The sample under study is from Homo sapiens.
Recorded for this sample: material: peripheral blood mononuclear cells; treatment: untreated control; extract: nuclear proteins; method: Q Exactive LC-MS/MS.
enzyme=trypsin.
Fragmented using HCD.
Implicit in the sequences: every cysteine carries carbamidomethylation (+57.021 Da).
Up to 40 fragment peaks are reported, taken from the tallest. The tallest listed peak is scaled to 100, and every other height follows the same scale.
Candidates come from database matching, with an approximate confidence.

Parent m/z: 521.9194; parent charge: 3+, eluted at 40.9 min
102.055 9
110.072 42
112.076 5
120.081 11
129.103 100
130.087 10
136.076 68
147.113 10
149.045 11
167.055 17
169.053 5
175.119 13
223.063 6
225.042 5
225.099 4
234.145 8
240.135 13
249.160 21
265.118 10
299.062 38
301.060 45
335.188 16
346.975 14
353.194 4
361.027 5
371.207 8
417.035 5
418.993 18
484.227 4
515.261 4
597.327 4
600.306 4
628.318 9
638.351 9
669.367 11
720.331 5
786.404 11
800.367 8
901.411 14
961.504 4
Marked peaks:
y1 147.113
y2 234.145
y3 371.207
y5 628.318
y7 800.367
y8 901.411
y9 2+ 515.261
y12 3+ 484.227
y1-H2O 129.103
y1-NH3 130.087
y3-H2O 353.194
a2 249.160
E immonium 102.055
H immonium 110.072
Y immonium 136.076
Leading candidate: LYEEKTGN[Deamidated]AWHSK, near certain
PTMs: deamidation on N8
Elemental formula: C70H102N18O23
Theoretical neutral mass: 1562.7365 Da
Matched intensity: 52%
Backbone bonds with an ion: 8 of 12
Source protein: Poly [ADP-ribose] polymerase 1 (PARP1, P09874)
Species: Homo sapiens
Observed mass: 1562.736 Da
Order not shown by the fragments: Y2-E4, G7-N8, A9-W10